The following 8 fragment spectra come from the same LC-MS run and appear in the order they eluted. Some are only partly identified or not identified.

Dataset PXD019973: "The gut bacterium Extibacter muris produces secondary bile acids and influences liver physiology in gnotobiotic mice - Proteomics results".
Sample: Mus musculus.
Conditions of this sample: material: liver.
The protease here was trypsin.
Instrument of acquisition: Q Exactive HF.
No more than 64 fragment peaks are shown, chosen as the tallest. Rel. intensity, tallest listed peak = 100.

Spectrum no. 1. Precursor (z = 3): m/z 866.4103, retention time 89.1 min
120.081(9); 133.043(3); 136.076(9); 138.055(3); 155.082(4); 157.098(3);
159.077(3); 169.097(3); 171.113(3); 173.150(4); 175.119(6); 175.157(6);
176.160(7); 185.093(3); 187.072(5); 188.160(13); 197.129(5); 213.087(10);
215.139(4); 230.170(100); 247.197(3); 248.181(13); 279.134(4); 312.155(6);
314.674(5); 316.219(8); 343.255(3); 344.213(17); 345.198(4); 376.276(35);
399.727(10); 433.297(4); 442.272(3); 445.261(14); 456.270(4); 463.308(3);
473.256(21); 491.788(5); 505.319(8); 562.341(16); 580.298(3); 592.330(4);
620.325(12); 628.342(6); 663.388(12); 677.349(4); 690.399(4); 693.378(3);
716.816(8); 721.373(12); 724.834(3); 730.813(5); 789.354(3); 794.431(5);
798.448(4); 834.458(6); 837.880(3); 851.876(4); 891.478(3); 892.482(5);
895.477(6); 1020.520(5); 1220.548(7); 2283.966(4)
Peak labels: 376.276 [y1]; 505.319 [y2]; 562.341 [y3]; 663.388 [y4]; 794.431 [y5]; 895.477 [y6]; 580.298 [y8²⁺]; 724.834 [y10²⁺]; 789.354 [y11²⁺]; 344.213 [b1]; 473.256 [b2]; 620.325 [b3]; 721.373 [b4]; 834.458 [b5]; 891.478 [b6]; 1020.520 [b7]; 316.219 [a1]; 445.261 [a2]; 592.330 [a3]; 693.378 [a4]; 120.081 [imm. F]; 133.043 [imm. C(cam)]; 230.170 [tag ion]
Sequence: [TMT6plex]-NEFTLGEEC[Carbamidomethyl]ELETMTGEK[TMT6plex] and a sodium ion in place of a proton (+21.982 Da), position not fixed by the fragments (prob. 0.90)
Taxon: Mus musculus

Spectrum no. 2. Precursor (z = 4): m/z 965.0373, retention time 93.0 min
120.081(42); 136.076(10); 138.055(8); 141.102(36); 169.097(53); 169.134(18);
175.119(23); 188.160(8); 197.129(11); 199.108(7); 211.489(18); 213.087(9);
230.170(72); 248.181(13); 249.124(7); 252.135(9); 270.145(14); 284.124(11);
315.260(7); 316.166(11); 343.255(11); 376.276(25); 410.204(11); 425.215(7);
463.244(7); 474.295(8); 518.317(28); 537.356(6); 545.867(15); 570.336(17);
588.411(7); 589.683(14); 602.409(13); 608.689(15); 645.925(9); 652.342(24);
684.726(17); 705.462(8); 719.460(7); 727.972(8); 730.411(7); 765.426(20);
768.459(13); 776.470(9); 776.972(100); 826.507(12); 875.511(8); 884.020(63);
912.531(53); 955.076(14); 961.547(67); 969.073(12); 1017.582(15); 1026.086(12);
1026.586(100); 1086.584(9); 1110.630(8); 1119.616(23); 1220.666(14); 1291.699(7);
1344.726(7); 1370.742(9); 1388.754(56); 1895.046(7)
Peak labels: 175.119 [y1]; 425.215 [y3]; 652.342 [y6]; 765.426 [y7]; 961.547 [y9]; 1119.616 [y11]; 1220.666 [y12]; 1291.699 [y13]; 1388.754 [y14]; 545.867 [b5²⁺]; 602.409 [b6²⁺]; 645.925 [b7²⁺]; 719.460 [b8²⁺]; 776.972 [b9²⁺]; 518.317 [b9³⁺]; 826.507 [b10²⁺]; 884.020 [b11²⁺]; 589.683 [b11³⁺]; 912.531 [b12²⁺]; 608.689 [b12³⁺]; 969.073 [b13²⁺]; 1026.586 [b14²⁺]; 684.726 [b14³⁺]; 1110.630 [b16²⁺]; 1370.742 [y14-H2O]; 537.356 [b5-NH3²⁺]; 768.459 [b9-NH3²⁺]; 875.511 [b11-NH3²⁺]; 1017.582 [b14-H2O²⁺]; 141.102 [int. PA-CO]; 169.097 [int. PA]; 169.134 [int. PV-CO]; 197.129 [int. PV]; 199.108 [int. TP]; 213.087 [int. DP]; 249.124 [int. FT]; 252.135 [int. TPA-H2O]; 270.145 [int. TPA]; 284.124 [int. DPA]; 316.166 [int. PAF]; 120.081 [imm. F]; 136.076 [imm. Y]; 230.170 [tag ion]
Sequence: [TMT6plex]-K[TMT6plex]RPIHLSFDVDGLDPAFTPATGTPVLGGLSYR with an M+1 precursor (prob. 0.99)
Mods: a TMT 6/10/11-plex tag on the N-terminus and a TMT 6/10/11-plex tag on K1
Cleavages seen: 20 of 31
Taxon: Mus musculus
Stretches of unproven order: K1-H5, P15-A16, F17-T18, G22-T23, P24-V25, G27-L29, S30-Y31

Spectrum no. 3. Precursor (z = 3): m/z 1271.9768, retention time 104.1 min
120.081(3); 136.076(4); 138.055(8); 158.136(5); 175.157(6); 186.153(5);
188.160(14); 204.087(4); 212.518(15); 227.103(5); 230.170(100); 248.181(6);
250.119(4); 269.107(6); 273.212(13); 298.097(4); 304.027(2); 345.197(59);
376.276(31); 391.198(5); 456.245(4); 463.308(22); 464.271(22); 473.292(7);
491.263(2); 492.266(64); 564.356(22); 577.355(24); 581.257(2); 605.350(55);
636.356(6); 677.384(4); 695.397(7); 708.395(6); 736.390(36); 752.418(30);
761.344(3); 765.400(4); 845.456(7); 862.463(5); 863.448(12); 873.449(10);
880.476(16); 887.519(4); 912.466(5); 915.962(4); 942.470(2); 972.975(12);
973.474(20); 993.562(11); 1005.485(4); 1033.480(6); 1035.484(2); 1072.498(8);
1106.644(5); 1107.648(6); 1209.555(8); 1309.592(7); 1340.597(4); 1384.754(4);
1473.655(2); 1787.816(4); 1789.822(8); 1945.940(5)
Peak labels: 376.276 [y1]; 463.308 [y2]; 564.356 [y3]; 695.397 [y4]; 752.418 [y5]; 880.476 [y6]; 993.562 [y7]; 1106.644 [y8]; 345.197 [b1]; 492.266 [b2]; 605.350 [b3]; 736.390 [b4]; 873.449 [b5]; 1033.480 [b6]; 1309.592 [b8]; 972.975 [b11²⁺]; 677.384 [y4-H2O]; 862.463 [y6-H2O]; 863.448 [y6-NH3]; 464.271 [a2]; 577.355 [a3]; 708.395 [a4]; 845.456 [a5]; 1005.485 [a6]; 227.103 [int. PE]; 269.107 [int. MH]; 298.097 [int. HC[Carbamidomethyl]]; 391.198 [int. NYL]; 473.292 [int. K[TMT6plex]D]; 636.356 [int. YK[TMT6plex]D]; 765.400 [int. EYK[TMT6plex]D]; 120.081 [imm. F]; 136.076 [imm. Y]; 230.170 [tag ion]; 973.474 [b11²⁺ 13C]; 1107.648 [y8 13C]
Sequence: [TMT6plex]-DFIMHC[Carbamidomethyl]FEYK[TMT6plex]DPETGVNYLIQGMTSK[TMT6plex] with an M+3 precursor (prob. 0.55) / [TMT6plex]-DFIMHC[Carbamidomethyl]FEYK[TMT6plex]DPETGVN[Deamidated]YLIQGMTSK[TMT6plex] with an M+2 precursor (prob. 0.40)
Taxon: Mus musculus

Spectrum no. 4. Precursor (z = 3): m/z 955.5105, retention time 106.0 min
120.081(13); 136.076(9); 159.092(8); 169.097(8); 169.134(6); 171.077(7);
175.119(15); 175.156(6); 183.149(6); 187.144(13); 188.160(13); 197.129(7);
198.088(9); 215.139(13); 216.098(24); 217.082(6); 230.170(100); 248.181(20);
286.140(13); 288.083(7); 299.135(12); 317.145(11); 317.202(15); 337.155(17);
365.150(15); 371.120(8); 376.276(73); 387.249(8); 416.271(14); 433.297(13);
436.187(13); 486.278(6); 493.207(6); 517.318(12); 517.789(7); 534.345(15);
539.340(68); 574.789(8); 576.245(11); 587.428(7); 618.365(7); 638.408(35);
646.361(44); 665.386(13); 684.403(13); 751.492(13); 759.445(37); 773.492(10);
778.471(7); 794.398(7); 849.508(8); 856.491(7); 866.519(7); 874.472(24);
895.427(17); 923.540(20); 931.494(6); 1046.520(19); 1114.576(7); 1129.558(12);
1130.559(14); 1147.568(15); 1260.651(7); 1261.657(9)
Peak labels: 376.276 [y1]; 433.297 [y2]; 534.345 [y3]; 665.386 [y4]; 778.471 [y5]; 849.508 [y6]; 1046.520 [y17²⁺]; 587.428 [b1]; 773.492 [b3]; 387.249 [b3²⁺]; 517.789 [b5²⁺]; 794.398 [b10²⁺]; 895.427 [b12²⁺]; 416.271 [y2-NH3]; 517.318 [y3-NH3]; 230.170 [tag ion]
Sequence: [TMT6plex]-K[TMT6plex]ADC[Carbamidomethyl]TITMADSDLLALMTGK[TMT6plex] with a sodium ion in place of a proton (+21.982 Da) (unlocalised) (prob. 0.90)
Taxon: Mus musculus

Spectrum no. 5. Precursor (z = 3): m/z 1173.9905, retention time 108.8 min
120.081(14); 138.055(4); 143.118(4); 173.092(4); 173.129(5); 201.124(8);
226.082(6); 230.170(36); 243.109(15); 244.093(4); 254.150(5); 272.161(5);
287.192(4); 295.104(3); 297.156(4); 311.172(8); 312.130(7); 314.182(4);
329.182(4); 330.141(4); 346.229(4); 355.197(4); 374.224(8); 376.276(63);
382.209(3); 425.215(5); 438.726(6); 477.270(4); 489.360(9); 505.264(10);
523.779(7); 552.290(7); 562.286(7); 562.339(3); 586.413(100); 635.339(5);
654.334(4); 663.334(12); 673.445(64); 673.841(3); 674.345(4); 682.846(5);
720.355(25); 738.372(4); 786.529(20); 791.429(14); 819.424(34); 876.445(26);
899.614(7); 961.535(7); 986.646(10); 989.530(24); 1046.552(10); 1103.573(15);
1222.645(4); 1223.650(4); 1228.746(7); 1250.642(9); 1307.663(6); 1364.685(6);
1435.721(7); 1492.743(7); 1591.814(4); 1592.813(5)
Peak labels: 376.276 [y1]; 489.360 [y2]; 586.413 [y3]; 673.445 [y4]; 786.529 [y5]; 899.614 [y6]; 986.646 [y7]; 1228.746 [y9]; 287.192 [b1]; 374.224 [b2]; 505.264 [b3]; 562.286 [b4]; 663.334 [b5]; 720.355 [b6]; 819.424 [b7]; 876.445 [b8]; 989.530 [b9]; 1046.552 [b10]; 1103.573 [b11]; 1250.642 [b12]; 1307.663 [b13]; 1364.685 [b14]; 1435.721 [b15]; 1492.743 [b16]; 1591.814 [b17]; 346.229 [a2]; 477.270 [a3]; 635.339 [a5]; 791.429 [a7]; 961.535 [a9]; 1222.645 [a12]; 173.092 [int. TA]; 173.129 [int. VT-CO]; 201.124 [int. VT]; 243.109 [int. NQ]; 254.150 [int. GIT-H2O]; 272.161 [int. GIT]; 311.172 [int. QSL-H2O]; 312.130 [int. NQS-H2O]; 329.182 [int. QSL]; 330.141 [int. NQS]; 120.081 [imm. F]; 230.170 [tag ion]; 1223.650 [a12 13C]; 1592.813 [b17 13C]
Sequence: [TMT6plex]-GSMGTGVGLGGFGGAGVGGITAVTVNQSLLSPLK[TMT6plex] with an M+2 precursor (prob. 0.99)
Mods: a TMT 6/10/11-plex tag on the N-terminus and a TMT 6/10/11-plex tag on K34
Cleavages seen: 25 of 33
Taxon: Mus musculus
Stretches of unproven order: G18-V25, N26-Q27

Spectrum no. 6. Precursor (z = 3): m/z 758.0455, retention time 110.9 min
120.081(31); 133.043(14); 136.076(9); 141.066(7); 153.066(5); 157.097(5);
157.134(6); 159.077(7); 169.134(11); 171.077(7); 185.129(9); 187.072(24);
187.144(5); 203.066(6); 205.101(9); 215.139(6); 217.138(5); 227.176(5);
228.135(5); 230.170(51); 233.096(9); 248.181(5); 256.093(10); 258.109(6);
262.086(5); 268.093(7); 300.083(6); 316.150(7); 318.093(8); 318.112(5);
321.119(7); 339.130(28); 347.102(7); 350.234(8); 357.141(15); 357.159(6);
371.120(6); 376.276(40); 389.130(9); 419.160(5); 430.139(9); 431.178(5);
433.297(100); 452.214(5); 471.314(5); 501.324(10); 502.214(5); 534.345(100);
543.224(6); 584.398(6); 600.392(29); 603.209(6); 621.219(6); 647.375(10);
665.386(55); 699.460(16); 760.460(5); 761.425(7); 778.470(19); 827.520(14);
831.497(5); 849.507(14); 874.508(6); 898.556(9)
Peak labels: 376.276 [y1]; 433.297 [y2]; 534.345 [y3]; 665.386 [y4]; 778.470 [y5]; 849.507 [y6]; 187.072 [b2]; 347.102 [b3]; 647.375 [y4-H2O]; 760.460 [y5-H2O]; 831.497 [y6-H2O]; 430.139 [b4-H2O]; 543.224 [b5-H2O]; 159.077 [a2]; 157.134 [int. LA-CO]; 185.129 [int. LA]; 187.144 [int. TI-CO]; 203.066 [int. DS]; 205.101 [int. MT-CO]; 215.139 [int. TI]; 227.176 [int. LL]; 233.096 [int. MT]; 262.086 [int. C[Carbamidomethyl]T]; 300.083 [int. DSD-H2O]; 316.150 [int. SDL]; 318.093 [int. DSD]; 389.130 [int. ADSD]; 431.178 [int. DSDL]; 133.043 [imm. C(cam)]; 230.170 [tag ion]
Sequence: ADC[Carbamidomethyl]TITM[Oxidation]ADSDLLALMTGK[TMT6plex] (prob. 0.65) / something unlisted (prob. 0.35)

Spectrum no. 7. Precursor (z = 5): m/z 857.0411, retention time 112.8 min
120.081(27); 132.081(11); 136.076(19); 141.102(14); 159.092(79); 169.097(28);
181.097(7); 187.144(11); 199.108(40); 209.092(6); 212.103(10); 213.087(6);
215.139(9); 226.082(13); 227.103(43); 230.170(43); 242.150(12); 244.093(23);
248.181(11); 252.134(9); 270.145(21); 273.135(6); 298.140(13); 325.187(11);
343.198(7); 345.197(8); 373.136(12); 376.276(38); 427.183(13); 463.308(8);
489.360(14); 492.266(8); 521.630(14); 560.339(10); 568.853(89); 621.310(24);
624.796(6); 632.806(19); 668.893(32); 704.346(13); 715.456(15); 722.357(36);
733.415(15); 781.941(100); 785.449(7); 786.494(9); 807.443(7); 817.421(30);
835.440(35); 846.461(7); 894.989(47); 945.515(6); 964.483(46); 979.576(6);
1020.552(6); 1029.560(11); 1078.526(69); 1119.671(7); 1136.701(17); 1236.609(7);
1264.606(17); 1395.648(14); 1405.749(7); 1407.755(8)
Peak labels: 376.276 [y1]; 489.360 [y2]; 715.456 [y4]; 786.494 [y5]; 1136.701 [y8]; 568.853 [y8²⁺]; 668.893 [y10²⁺]; 733.415 [y11²⁺]; 781.941 [y12²⁺]; 521.630 [y12³⁺]; 846.461 [y13²⁺]; 894.989 [y14²⁺]; 945.515 [y15²⁺]; 1029.560 [y17²⁺]; 345.197 [b1]; 492.266 [b2]; 621.310 [b3]; 722.357 [b4]; 835.440 [b5]; 964.483 [b6]; 1078.526 [b7]; 1264.606 [b8]; 1395.648 [b9]; 1119.671 [y8-NH3]; 560.339 [y8-NH3²⁺]; 1020.552 [y17-H2O²⁺]; 704.346 [b4-H2O]; 807.443 [a5]; 1236.609 [a8]; 141.102 [int. PA-CO]; 169.097 [int. PA]; 181.097 [int. TP-H2O]; 187.144 [int. TL-CO]; 199.108 [int. TP]; 209.092 [int. EP-H2O]; 215.139 [int. TL]; 226.082 [int. EN-H2O]; 227.103 [int. EP]; 242.150 [int. LQ]; 244.093 [int. EN]; 252.134 [int. PAT-H2O]; 270.145 [int. PAT]; 298.140 [int. EPA]; 325.187 [int. LQT-H2O]; 343.198 [int. LQT]; 373.136 [int. NEE]; 427.183 [int. EEPA]; 120.081 [imm. F]; 159.092 [imm. W]; 230.170 [tag ion]
Sequence: [TMT6plex]-DFETLENWMLQTLNEEPATPEPEAEPPRAPELK[TMT6plex] with an M+1 precursor (prob. 0.90) / [TMT6plex]-DFETLENWMLQTLN[Deamidated]EEPATPEPEAEPPRAPELK[TMT6plex] (prob. 0.05)
Mods: a TMT 6/10/11-plex tag on the N-terminus and a TMT 6/10/11-plex tag on K33
Cleavages seen: 21 of 32
Taxon: Mus musculus
Stretches of unproven order: L10-E16, P17-A18, A24-E25, P26-R28, P30-E31

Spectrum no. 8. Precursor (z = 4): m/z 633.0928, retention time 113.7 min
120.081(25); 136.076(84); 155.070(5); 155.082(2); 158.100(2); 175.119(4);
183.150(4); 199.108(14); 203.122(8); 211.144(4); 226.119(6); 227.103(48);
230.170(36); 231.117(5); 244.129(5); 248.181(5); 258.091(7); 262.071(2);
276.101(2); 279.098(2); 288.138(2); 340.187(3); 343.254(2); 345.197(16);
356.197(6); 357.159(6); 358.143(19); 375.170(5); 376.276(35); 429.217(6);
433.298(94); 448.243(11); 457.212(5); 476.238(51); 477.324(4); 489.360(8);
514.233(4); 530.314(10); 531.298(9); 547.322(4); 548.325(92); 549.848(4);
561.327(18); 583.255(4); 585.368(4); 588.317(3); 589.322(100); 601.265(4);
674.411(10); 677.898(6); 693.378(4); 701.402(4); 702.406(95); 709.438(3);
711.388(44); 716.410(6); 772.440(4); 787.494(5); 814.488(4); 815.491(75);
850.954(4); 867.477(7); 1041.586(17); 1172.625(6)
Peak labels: 376.276 [y1]; 433.298 [y2]; 548.325 [y3]; 711.388 [y4]; 356.197 [y4²⁺]; 867.477 [y6]; 345.197 [b1]; 476.238 [b2]; 589.322 [b3]; 702.406 [b4]; 815.491 [b5]; 1041.586 [b7]; 1172.625 [b8]; 530.314 [y3-H2O]; 531.298 [y3-NH3]; 693.378 [y4-H2O]; 448.243 [a2]; 561.327 [a3]; 674.411 [a4]; 787.494 [a5]; 183.150 [int. LP-CO]; 199.108 [int. PE-CO]; 203.122 [int. MV-CO]; 211.144 [int. LP]; 226.119 [int. VGS-H2O]; 227.103 [int. PE]; 231.117 [int. MV]; 244.129 [int. VGS]; 279.098 [int. YN[Deamidated]]; 288.138 [int. MVG]; 340.187 [int. LPE]; 358.143 [int. PEM]; 375.170 [int. MVGS]; 457.212 [int. PEMV]; 514.233 [int. PEMVG]; 601.265 [int. PEMVGS]; 136.076 [imm. Y]; 230.170 [tag ion]
Sequence: [TMT6plex]-DMIILPEMVGSM[Oxidation]VGVYN[Deamidated]GK[TMT6plex] with an M+1 precursor (prob. 0.90)
Mods: a TMT 6/10/11-plex tag on the N-terminus, oxidation on M12, deamidation on N17 and a TMT 6/10/11-plex tag on K19
Cleavages seen: 12 of 18
Taxon: Mus musculus
Stretches of unproven order: P6-E7, V9-V13, G14-V15